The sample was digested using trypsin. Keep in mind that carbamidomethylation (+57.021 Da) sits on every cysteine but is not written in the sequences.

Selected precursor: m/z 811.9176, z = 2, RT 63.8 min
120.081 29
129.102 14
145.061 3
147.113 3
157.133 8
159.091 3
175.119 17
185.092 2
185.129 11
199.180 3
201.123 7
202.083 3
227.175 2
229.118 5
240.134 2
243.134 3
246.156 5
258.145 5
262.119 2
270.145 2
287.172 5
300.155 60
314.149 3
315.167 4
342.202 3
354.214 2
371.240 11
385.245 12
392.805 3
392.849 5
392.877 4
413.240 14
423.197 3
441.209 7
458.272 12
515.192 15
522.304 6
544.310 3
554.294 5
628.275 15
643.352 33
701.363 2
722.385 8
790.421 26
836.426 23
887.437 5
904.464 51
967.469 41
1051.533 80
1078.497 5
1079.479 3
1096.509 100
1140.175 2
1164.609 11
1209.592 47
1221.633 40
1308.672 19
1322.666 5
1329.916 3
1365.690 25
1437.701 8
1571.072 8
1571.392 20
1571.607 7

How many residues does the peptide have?
The peptide has 16 residues.

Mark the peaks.
* 175.119 = y1+ +R
* 371.240 = y3+ +PV
* 458.272 = y4+ +S
* 643.352 = y6+ +GQ
* 790.421 = y7+ +F
* 904.464 = y8+ +N
* 1051.533 = y9+ +F
* 1164.609 = y10+ +L
* 1221.633 = y11+ +G
* 1308.672 = y12+ +S
* 1365.690 = y13+ +G
* 145.061 = b2+ +SG
* 258.145 = b3+ +L
* 315.167 = b4+ +G
* 354.214 = y3-NH3+
* 887.437 = y8-NH3+
* 240.134 = b3-H2O+
* 441.209 = b6-H2O+
* 554.294 = b7-H2O+
* 701.363 = b8-H2O+
* 287.172 = a4+
* 185.092 = SP internal
* 202.083 = GSG internal
* 262.119 = FN internal
* 120.081 = Imm-F

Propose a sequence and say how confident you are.
SGLGSGLFNFGQSPVR
Confidence: 99%
Further peaks fit a co-eluting peptide: LADLIEMNAEYIAR/2 at m/z 811.42, with b2+ 185.129, y2+ 246.156, b3+ 300.155, b4+ 413.240, y4+ 522.304, y6+ 722.385, y7+ 836.426, y8+ 967.469, y9+ 1096.509, y10+ 1209.592, y12+ 1437.701